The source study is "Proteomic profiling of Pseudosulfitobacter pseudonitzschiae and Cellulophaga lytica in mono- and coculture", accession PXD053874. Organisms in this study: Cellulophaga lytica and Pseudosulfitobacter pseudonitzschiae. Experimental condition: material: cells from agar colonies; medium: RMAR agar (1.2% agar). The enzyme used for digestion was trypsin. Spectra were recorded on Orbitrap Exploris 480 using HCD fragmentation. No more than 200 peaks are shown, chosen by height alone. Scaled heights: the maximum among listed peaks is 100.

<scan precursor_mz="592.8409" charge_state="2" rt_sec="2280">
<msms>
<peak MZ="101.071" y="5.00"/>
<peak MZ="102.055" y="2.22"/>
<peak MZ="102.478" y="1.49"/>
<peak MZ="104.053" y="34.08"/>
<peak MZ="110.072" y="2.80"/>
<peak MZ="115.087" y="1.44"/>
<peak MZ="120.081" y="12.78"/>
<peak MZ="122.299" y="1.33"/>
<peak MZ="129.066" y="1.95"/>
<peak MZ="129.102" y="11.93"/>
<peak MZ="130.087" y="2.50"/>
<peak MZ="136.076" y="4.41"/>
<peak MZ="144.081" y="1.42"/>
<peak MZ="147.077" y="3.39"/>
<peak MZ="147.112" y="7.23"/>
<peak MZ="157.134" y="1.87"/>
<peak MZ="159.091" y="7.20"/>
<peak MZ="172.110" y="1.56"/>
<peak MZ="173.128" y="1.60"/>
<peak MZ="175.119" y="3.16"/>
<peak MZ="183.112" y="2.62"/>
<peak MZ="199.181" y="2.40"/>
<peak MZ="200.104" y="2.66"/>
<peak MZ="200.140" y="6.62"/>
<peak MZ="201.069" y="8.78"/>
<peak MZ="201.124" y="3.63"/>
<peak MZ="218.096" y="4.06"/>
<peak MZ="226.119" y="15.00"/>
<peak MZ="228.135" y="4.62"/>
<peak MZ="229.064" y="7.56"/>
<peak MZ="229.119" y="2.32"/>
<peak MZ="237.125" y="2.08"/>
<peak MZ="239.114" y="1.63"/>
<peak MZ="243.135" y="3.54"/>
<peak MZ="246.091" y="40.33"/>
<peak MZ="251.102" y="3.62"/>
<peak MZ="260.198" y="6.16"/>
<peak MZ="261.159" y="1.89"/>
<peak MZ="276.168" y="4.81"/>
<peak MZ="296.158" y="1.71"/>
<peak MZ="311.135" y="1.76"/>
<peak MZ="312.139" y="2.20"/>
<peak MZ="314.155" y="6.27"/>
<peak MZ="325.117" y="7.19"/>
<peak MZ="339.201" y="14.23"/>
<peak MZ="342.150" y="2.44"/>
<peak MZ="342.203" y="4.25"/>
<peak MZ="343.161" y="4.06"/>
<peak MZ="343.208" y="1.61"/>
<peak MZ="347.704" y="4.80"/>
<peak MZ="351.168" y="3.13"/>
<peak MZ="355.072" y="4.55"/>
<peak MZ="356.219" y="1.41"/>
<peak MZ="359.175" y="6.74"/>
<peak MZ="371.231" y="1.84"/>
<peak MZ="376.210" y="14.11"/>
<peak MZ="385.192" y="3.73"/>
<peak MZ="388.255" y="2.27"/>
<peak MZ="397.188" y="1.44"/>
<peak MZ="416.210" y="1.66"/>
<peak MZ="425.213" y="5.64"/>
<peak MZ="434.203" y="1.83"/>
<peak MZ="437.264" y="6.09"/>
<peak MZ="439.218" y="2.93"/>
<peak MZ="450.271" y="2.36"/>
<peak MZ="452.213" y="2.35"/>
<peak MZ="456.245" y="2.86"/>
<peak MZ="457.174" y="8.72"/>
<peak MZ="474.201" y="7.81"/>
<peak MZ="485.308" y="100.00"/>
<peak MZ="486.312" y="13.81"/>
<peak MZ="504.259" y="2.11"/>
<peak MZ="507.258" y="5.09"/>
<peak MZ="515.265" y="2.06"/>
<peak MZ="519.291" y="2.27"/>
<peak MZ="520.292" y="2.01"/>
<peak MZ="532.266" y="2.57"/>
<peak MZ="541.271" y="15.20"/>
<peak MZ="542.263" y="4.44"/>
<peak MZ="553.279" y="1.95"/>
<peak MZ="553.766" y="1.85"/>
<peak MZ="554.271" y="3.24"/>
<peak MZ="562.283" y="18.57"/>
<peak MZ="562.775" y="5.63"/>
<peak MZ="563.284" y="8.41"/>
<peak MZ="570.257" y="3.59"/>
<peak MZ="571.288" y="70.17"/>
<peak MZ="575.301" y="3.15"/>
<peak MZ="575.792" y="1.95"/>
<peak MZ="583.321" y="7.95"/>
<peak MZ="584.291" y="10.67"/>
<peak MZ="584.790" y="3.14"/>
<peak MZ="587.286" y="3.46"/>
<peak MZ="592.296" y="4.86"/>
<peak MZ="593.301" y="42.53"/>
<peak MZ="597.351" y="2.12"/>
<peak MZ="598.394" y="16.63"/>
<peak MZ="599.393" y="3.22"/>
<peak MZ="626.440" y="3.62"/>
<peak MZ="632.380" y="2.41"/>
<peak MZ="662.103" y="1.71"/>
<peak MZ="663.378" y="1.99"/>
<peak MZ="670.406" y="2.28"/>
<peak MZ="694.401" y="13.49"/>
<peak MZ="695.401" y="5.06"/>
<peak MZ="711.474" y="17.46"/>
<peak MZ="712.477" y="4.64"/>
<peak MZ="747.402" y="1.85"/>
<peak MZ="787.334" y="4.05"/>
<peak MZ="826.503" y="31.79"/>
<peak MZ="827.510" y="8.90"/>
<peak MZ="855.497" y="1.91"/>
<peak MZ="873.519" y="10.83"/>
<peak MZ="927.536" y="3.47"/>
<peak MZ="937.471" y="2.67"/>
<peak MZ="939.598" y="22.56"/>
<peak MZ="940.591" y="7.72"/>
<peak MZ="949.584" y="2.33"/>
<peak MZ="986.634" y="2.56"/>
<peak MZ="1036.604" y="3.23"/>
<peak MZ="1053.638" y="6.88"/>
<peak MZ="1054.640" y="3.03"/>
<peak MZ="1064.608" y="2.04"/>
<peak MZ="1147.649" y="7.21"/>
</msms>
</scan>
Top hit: MNLDLIPQIK, firm, 99%
Mods: none
Precursor mass error: +3.2 ppm
Intensity explained: 49%
Cleavages seen: 9 of 9
Taxon: Cellulophaga lytica
Neutral mass: 1183.667 Da
Ions assigned: 147.11 [y1] | 260.20 [y2] | 388.26 [y3] | 485.31 [y4] | 598.39 [y5] | 711.47 [y6] | 826.50 [y7] | 939.60 [y8] | 1053.64 [y9] | 246.09 [b2] | 359.18 [b3] | 474.20 [b4] | 587.29 [b5] | 129.10 [y1-H2O] | 130.09 [y1-NH3] | 371.23 [y3-NH3] | 1036.60 [y9-NH3] | 229.06 [b2-NH3] | 342.15 [b3-NH3] | 457.17 [b4-NH3] | 570.26 [b5-NH3] | 218.10 [a2] | 200.14 [internal NL-CO] | 201.12 [internal LD-CO] | 226.12 [internal PQ] | 228.14 [internal NL] | 229.12 [internal LD] | 339.20 [internal IPQ] | 342.20 [internal LDL] | 343.16 [internal NLD] | 456.25 [internal NLDL] | 101.07 [imm. Q] | 104.05 [imm. M] | 343.21 [internal LDL isotope] | 486.31 [y4 isotope] | 599.39 [y5 isotope] | 712.48 [y6 isotope] | 827.51 [y7 isotope] | 1054.64 [y9 isotope]